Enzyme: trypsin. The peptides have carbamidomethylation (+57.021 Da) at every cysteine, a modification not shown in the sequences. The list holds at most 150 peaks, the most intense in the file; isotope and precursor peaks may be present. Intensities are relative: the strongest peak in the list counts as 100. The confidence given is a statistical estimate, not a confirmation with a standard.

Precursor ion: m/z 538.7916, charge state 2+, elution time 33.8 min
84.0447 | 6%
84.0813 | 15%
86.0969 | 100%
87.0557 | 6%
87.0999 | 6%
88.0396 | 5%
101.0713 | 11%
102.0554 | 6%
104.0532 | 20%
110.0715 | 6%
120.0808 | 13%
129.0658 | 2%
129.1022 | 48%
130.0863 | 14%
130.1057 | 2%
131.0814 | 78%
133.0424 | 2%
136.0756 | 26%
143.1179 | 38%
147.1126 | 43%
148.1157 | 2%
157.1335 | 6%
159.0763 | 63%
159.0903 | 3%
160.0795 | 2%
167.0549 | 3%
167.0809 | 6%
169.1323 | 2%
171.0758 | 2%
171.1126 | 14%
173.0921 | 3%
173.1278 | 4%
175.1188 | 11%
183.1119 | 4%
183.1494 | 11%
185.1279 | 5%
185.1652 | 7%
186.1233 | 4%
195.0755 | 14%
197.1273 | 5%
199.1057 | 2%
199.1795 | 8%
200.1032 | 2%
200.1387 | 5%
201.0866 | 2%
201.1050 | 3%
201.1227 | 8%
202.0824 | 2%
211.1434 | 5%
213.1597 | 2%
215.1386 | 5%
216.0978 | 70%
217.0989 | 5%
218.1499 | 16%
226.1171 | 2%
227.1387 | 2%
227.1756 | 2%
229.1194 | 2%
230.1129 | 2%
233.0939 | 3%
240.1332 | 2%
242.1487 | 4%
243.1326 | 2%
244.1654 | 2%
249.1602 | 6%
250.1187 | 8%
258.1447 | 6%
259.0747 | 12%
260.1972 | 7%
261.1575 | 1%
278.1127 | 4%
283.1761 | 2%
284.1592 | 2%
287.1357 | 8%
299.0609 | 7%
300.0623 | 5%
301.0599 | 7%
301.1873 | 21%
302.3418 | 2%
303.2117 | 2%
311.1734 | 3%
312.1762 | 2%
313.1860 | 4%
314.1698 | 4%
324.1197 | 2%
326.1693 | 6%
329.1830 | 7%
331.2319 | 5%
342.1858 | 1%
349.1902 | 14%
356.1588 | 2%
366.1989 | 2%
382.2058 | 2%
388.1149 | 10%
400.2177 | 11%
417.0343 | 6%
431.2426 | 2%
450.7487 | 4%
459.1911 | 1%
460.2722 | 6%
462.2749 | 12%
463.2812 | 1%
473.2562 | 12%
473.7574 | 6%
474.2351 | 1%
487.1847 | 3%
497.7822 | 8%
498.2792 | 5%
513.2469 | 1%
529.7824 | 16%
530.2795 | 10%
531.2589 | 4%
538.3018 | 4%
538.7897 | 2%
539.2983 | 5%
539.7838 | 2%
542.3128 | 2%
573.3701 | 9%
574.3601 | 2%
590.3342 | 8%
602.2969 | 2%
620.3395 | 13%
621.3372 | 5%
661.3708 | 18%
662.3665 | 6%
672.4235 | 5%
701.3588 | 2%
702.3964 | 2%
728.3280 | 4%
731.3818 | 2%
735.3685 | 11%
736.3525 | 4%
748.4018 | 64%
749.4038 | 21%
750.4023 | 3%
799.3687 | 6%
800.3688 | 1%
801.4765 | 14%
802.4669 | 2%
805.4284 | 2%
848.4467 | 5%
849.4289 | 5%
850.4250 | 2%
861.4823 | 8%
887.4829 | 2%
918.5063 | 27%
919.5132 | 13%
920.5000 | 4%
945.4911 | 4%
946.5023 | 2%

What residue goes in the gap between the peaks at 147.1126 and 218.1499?
The gap amounts to 71.0373; the matching residue is alanine (A) at residue mass 71.0371.

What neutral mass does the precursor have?
A neutral mass of 1075.569 Da follows from (m/z − 1.00728) × 2.

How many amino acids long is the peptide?
It contains 11 residues.

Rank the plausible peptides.
SAGLSAQLMAK - firm

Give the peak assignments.
y1+	147.1126
y2+	218.1499
y3+	349.1902
y4+	462.2749
y5+	590.3342
y6+	661.3708
y7+	748.4018
y8+	861.4823
y8++	431.2426
y9+	918.5063
b2+	159.0763
b3+	216.0978
b4+	329.1830
y1-H2O+	129.1022
y1-NH3+	130.0863
y2-H2O+	200.1387
y2-NH3+	201.1227
y7-NH3+	731.3818
y9-H2O++	450.7487
b4-H2O+	311.1734
a2+	131.0814
a4+	301.1873
parent-H2O++	529.7824
parent++	538.7897
internal AG	129.0658
internal GL-CO	143.1179
internal GL	171.1126
internal AQ	200.1032
internal GLS-H2O	240.1332
internal QL	242.1487
internal GLS	258.1447
internal SAQ	287.1357
internal AQL	313.1860
internal LSAQ	400.2177
immonium Q-NH3	84.0447
immonium K-NH3	84.0813
immonium L/I	86.0969
immonium Q	101.0713
immonium M	104.0532
immonium L/I 13C	87.0999
y1-H2O+ 13C	130.1057
y1+ 13C	148.1157
b2+ 13C	160.0795
b3+ 13C	217.0989
y4+ 13C	463.2812
parent-H2O++ 13C	530.2795
y7+ 13C	749.4038
y7+ 13C2	750.4023
y9+ 13C	919.5132

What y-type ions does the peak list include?
y1, y2, y3, y4, y5, y6, y7, y8 and y9.

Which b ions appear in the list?
b2, b3 and b4.

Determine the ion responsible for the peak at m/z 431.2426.
The peak at m/z 431.2426 is the ion y8++, which here means the last 8 residues (LSAQLMAK), charge 2+.